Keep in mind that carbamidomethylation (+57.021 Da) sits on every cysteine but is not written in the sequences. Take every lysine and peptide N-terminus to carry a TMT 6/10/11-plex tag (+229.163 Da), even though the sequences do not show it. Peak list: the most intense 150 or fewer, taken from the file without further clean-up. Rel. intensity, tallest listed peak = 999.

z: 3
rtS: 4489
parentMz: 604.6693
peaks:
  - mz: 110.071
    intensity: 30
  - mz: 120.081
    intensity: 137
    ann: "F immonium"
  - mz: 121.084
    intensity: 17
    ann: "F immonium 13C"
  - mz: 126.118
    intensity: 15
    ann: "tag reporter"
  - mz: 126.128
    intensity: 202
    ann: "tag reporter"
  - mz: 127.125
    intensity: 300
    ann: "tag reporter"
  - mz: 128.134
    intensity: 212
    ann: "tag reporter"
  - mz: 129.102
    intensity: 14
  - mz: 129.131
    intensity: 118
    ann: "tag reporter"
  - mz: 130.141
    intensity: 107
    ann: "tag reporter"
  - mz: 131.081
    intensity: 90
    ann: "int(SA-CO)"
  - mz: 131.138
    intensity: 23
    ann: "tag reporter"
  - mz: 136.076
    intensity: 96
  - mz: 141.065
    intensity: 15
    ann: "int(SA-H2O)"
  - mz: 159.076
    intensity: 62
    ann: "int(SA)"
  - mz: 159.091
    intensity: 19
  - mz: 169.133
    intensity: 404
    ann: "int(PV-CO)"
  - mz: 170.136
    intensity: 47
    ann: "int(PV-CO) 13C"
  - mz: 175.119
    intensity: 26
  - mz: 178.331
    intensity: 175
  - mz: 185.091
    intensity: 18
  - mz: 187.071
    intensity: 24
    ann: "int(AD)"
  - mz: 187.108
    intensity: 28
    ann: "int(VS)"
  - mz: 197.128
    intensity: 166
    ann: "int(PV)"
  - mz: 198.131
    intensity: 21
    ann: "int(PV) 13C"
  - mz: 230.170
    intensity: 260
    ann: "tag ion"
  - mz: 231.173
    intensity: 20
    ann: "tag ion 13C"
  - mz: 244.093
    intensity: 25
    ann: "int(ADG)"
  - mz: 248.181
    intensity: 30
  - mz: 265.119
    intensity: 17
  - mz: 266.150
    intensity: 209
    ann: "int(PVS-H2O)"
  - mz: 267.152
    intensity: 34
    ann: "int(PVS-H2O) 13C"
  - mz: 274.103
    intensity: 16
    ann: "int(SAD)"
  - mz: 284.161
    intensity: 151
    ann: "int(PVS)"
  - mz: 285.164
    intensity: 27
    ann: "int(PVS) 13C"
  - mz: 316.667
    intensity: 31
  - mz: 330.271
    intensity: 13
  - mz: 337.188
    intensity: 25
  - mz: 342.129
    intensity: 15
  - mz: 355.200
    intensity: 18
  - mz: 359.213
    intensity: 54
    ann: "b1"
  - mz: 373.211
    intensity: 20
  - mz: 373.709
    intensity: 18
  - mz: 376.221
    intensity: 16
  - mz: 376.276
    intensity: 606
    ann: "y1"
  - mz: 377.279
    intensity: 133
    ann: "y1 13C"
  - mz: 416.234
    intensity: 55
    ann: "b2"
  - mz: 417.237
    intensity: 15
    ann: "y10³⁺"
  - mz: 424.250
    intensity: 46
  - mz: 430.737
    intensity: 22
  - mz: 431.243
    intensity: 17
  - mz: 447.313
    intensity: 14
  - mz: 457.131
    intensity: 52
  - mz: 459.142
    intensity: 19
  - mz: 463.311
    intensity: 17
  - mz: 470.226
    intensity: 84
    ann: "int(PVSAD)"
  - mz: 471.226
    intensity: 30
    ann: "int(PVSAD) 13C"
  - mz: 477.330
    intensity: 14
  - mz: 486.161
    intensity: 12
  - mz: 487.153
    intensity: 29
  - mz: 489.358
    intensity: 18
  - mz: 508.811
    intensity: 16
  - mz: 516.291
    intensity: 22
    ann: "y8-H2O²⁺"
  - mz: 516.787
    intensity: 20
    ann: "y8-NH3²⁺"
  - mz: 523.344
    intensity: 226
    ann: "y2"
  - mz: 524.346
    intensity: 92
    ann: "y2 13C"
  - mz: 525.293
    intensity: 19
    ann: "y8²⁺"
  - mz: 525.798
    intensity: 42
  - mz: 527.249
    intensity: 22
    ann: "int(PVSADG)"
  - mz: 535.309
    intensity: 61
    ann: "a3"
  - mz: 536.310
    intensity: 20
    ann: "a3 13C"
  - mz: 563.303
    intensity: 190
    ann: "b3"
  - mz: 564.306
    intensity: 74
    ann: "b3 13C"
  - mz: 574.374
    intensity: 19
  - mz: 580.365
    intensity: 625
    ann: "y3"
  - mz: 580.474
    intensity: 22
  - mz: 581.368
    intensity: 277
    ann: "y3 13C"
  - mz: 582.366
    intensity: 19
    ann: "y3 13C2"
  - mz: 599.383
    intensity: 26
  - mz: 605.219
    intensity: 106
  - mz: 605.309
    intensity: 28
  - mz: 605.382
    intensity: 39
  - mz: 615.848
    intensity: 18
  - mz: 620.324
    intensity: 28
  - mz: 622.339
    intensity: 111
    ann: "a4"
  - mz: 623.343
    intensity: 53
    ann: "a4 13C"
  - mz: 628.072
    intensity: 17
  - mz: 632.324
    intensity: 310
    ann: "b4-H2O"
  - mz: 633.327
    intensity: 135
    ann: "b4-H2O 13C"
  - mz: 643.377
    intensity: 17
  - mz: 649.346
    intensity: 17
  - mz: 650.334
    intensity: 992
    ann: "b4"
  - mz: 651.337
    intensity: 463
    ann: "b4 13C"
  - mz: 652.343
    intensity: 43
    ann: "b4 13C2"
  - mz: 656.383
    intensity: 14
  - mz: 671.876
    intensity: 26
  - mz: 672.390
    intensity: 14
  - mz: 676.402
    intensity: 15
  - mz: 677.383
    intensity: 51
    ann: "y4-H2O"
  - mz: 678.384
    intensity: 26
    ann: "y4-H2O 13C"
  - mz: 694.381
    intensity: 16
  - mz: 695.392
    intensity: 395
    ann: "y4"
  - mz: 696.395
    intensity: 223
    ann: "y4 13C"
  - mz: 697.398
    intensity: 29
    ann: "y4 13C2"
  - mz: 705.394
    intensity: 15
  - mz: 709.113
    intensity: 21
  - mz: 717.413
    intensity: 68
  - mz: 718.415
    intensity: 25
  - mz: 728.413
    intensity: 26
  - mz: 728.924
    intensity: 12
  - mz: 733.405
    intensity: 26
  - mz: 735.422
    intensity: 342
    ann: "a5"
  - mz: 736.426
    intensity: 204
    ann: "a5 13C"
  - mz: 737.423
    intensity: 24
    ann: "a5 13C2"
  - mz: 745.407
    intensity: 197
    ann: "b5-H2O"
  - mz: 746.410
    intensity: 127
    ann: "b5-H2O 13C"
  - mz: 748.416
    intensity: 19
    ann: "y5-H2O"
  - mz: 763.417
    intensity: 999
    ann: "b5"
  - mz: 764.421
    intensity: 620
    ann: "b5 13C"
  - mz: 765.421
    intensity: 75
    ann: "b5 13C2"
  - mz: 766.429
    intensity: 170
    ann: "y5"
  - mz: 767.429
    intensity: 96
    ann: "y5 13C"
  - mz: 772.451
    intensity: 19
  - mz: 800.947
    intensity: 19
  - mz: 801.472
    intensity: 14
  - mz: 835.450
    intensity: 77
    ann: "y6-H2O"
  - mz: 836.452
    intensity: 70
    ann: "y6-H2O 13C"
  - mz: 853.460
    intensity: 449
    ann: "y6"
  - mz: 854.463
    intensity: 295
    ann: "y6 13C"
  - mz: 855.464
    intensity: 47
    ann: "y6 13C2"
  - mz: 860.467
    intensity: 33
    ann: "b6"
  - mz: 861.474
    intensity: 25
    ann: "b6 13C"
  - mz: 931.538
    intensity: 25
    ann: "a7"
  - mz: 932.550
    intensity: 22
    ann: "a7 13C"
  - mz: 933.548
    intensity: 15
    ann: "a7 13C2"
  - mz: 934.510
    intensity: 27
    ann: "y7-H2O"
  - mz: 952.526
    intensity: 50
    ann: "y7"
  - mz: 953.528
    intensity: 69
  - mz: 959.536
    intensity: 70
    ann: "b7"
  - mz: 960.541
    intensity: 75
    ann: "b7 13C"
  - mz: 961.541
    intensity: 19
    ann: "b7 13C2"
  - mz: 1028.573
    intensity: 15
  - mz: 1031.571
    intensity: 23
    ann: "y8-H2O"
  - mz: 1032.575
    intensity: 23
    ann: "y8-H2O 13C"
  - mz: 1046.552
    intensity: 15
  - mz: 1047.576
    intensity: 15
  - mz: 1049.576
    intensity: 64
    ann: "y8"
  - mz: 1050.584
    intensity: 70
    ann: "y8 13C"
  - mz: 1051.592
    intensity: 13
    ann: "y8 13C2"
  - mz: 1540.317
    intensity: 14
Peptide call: EGFSIPVSADGFK
Assignment confidence: 99%
Not ruled out: -
Calculated mass: 1810.9871 Da | Precursor mass error: -0.6 ppm | Matched intensity: 88% | Bonds covered: 12 of 12

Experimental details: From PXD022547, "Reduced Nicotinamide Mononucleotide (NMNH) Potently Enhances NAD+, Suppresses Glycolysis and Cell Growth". The sample was obtained from Homo sapiens. Recorded for this sample: material: cultured cells. Digested with trypsin. Instrument: Orbitrap Fusion Lumos (fragmentation by HCD).